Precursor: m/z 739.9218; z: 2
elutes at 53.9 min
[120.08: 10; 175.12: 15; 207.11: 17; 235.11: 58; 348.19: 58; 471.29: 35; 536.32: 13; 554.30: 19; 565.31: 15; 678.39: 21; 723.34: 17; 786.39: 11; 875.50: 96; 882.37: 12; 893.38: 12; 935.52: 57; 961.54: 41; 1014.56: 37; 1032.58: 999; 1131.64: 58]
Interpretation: SFLVPGSILAGYVR
Confidence: very high, 99%
Calculated mass: 1477.8293 Da | Share of listed intensity explained: 80% | Bonds covered: 7 of 13
Peak assignments:
1032.58,y10
235.11,b2
348.19,b3
935.52,y9
1014.56,y10-H2O
678.39,y6
207.11,a2
565.31,y5
175.12,y1
120.08,imm. F

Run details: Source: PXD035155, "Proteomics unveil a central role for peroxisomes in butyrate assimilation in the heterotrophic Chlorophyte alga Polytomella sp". The sample under study is from Polytomella sp. SAG 198.80. Sample details: strain: SAG 198.80; material: cells; medium: HAP medium with acetate (1 gC/L); time: exponential growth phase. For digestion, trypsin was used. MS/MS acquired on Q Exactive HF.